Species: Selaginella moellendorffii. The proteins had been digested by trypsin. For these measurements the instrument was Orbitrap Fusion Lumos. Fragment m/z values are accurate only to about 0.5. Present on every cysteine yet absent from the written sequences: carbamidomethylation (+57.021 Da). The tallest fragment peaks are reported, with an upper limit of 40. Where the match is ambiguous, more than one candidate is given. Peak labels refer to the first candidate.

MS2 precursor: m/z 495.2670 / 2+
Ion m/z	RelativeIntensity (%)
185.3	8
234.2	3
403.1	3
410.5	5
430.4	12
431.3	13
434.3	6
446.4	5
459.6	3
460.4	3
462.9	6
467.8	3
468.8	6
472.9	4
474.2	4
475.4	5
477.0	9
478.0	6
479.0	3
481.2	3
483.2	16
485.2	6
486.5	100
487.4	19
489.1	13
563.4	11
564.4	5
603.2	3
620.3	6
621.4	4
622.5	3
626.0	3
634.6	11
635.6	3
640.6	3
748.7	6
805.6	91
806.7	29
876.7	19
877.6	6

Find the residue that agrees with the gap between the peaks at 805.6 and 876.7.
Difference 71.1, in line with alanine (A) (residue mass 71.0).

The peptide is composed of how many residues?
Number of residues: 10.

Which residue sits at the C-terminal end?
Lysine (K)

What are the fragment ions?
234.2 y2+ +SK | 434.3 y4+ +SI | 563.4 y5+ +E | 634.6 y6+ +A | 748.7 y7+ +N | 805.6 y8+ +G | 876.7 y9+ +A | 185.3 b2+ +IA | 486.5 prec-H2O++ | 564.4 y5+ isotope | 635.6 y6+ isotope | 806.7 y8+ isotope | 877.6 y9+ isotope

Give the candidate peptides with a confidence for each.
IAGNAESISK, near certain